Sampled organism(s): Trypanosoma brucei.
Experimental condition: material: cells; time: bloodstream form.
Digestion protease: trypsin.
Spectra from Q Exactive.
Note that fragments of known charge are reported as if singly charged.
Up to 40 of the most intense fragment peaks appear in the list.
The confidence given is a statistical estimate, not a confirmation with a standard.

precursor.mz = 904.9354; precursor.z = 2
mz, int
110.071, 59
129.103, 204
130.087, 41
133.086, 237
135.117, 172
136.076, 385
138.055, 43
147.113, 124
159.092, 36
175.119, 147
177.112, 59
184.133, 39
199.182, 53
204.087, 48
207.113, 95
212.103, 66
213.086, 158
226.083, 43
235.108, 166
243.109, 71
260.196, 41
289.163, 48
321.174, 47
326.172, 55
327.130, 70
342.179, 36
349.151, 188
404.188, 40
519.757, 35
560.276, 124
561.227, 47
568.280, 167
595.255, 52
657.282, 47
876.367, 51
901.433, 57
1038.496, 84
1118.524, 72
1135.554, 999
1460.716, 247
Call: YANPDIPHNNSYYLK - almost certain
Monoisotopic mass: 1807.8529 Da
Matched intensity: 70%
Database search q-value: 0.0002
Explained peaks: {"H immonium": 110.071, "y1-H2O": 129.103, "y1-NH3": 130.087, "Y immonium": 136.076, "y1": 147.113, "a2": 207.113, "internal NP": 212.103, "internal PD": 213.086, "b2": 235.108, "y2": 260.196, "internal PDI": 326.172, "internal NPD": 327.130, "b3": 349.151, "y8++": 519.757, "b5": 561.227, "y9++": 568.280, "b6-NH3": 657.282, "y7": 901.433, "y8": 1038.496, "y9": 1135.554, "y12": 1460.716}